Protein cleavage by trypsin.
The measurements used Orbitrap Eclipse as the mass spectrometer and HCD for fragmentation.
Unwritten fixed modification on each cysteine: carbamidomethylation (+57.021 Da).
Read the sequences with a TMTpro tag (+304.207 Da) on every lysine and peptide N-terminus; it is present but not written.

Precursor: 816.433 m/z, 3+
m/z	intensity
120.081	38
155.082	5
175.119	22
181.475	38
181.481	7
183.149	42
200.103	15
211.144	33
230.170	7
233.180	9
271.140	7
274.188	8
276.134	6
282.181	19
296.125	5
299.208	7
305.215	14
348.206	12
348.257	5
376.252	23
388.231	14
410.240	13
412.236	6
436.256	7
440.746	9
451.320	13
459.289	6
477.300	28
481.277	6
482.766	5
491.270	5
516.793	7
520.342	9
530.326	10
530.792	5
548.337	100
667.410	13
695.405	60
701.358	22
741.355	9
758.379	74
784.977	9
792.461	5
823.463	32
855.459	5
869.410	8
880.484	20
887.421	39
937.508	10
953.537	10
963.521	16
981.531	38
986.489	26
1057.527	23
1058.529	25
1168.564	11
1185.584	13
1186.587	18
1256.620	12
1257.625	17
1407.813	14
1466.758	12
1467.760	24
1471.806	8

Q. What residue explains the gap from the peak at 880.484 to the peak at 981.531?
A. A gap of 101.047 fits threonine (T), residue mass 101.048.

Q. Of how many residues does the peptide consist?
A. 21 residues in total.

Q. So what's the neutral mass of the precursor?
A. Neutral mass: 2446.277 Da; formula: (m/z − 1.00728) × 3.

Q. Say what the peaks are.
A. 175.119 (y1 +R), 274.188 (y2 +V), 388.231 (y3 +N), 701.358 (y6 +PSE), 758.379 (y7 +G), 887.421 (y8 +E), 986.489 (y9 +V), 1057.527 (y10 +A), 1185.584 (y11 +Q), 1256.620 (y12 +A), 1466.758 (y14 +PL), 376.252 (b1 +A), 477.300 (b2 +T), 548.337 (b3 +A), 695.405 (b4 +F), 823.463 (b5 +Q), 880.484 (b6 +G), 981.531 (b7 +T), 741.355 (y7-NH3), 869.410 (y8-H2O), 1168.564 (y11-NH3), 459.289 (b2-H2O), 530.326 (b3-H2O), 963.521 (b7-H2O), 348.257 (a1), 520.342 (a3), 667.410 (a4), 953.537 (a7), 155.082 (int GP), 183.149 (int PL-CO), 200.103 (int AQ), 211.144 (int PL), 271.140 (int AQA), 276.134 (int FQ), 282.181 (int PLA), 410.240 (int PLAQ), 481.277 (int PLAQA), 120.081 (Imm-F), 305.215 (tag ion), 1058.529 (y10 M+1), 1186.587 (y11 M+1), 1257.625 (y12 M+1)

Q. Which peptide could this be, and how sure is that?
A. ATAFQGTPLAQAVEGPSENVR
Assignment confidence: 0.99

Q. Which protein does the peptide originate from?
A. Cytochrome b-c1 complex subunit 1, mitochondrial (UQCRC1, P31930, Homo sapiens), residues 189 to 209 (shared; other genes: 1).

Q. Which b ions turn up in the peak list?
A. b1, b2, b3, b4, b5, b6 and b7.

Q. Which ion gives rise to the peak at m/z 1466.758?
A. Identity of m/z 1466.758: y14 - the last 14 residues (PLAQAVEGPSENVR), charge 1+.

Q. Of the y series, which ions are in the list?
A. y1, y2, y3, y6, y7, y8, y9, y10, y11, y12 and y14.